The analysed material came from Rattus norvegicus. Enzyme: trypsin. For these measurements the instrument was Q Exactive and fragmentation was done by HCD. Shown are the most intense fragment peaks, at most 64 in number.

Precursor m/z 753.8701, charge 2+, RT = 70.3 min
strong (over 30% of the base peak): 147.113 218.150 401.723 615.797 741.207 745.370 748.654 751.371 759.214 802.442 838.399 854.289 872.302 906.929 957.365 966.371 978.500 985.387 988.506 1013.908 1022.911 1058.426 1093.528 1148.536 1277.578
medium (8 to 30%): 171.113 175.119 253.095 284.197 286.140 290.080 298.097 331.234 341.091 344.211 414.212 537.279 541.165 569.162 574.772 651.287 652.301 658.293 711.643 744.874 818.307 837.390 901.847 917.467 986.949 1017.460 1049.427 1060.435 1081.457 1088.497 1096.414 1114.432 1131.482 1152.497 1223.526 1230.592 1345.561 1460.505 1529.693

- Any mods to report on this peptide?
  No, none to report.

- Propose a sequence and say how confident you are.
  YLHDNIVDYAQR, probability 0.99

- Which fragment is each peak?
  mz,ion
175.119,y1
414.212,b3
537.279,y4
615.797,y10^2+
652.301,y5
751.371,y6
978.500,y8
1093.528,y9
1230.592,y10
Further peaks fit a co-eluting peptide: EC[+57.0215]C[+57.0215]HGDLLEC[+57.0215]ADDRAELAK [z=3] - y1 147.113, y2 218.150, b2 290.080, y3 331.234, b6 759.214, y7 802.442, b7 872.302, y8 917.467, b8 985.387, y9 988.506, b9 1114.432, y10 1148.536, y11 1277.578